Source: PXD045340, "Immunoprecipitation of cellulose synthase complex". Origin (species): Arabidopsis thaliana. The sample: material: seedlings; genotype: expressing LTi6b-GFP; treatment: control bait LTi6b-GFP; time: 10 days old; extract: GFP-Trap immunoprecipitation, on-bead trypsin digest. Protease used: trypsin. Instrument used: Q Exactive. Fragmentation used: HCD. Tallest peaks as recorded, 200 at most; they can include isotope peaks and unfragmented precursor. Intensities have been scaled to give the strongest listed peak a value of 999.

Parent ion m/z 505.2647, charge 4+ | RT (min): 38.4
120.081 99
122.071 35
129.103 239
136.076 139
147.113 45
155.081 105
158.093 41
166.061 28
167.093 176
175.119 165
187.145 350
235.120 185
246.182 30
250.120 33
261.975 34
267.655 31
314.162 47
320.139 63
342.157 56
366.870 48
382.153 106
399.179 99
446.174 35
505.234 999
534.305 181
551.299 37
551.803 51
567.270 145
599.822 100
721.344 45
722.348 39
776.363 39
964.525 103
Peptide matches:
#1 (cam)-HFGPAPGVPHSNTKPYVR | 0.45
#2 H(cam)FGPAPGVPHSNTKPYVR | 0.25
#3 none of these | 0.30
Localization is not certain.
Identified fragments for the leading candidate: {"120.081": "immonium F", "136.076": "immonium Y", "155.081": "int GP", "158.093": "y1-NH3", "167.093": "a1", "175.119": "y1", "235.120": "int PH", "267.655": "y4²⁺", "314.162": "a2", "342.157": "b2", "399.179": "b3", "534.305": "y4", "551.299": "y9²⁺", "551.803": "y9²⁺+i", "567.270": "b5", "599.822": "y10²⁺", "721.344": "b7", "722.348": "b7+i", "964.525": "y8"}